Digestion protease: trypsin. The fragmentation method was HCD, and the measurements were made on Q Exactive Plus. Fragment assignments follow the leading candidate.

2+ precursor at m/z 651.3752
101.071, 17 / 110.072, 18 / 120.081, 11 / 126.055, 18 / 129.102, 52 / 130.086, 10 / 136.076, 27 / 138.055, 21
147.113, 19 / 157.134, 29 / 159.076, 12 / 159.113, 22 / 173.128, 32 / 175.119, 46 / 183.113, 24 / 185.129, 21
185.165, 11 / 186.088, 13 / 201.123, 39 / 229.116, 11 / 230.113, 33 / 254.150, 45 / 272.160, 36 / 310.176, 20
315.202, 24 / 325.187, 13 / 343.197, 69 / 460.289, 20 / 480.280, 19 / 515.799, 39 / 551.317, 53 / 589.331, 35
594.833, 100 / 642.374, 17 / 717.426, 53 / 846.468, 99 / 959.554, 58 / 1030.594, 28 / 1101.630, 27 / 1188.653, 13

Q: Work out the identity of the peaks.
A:
y1	175.12
y4	460.29
y5	589.33
y6	717.43
y7	846.47
y8	959.55
y8++	480.28
y9	1030.59
y9++	515.80
y10	1101.63
y10++	551.32
y11	1188.65
y11++	594.83
b2	201.12
b3	272.16
b4	343.20
b2-H2O	183.11
b3-H2O	254.15
b4-H2O	325.19
a2	173.13
a4	315.20
precursor-H2O++	642.37
int. AI-CO	157.13
int. SA	159.08
int. AI	185.13
int. SAA	230.11

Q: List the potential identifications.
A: ISAAIEKETIAR [0.99]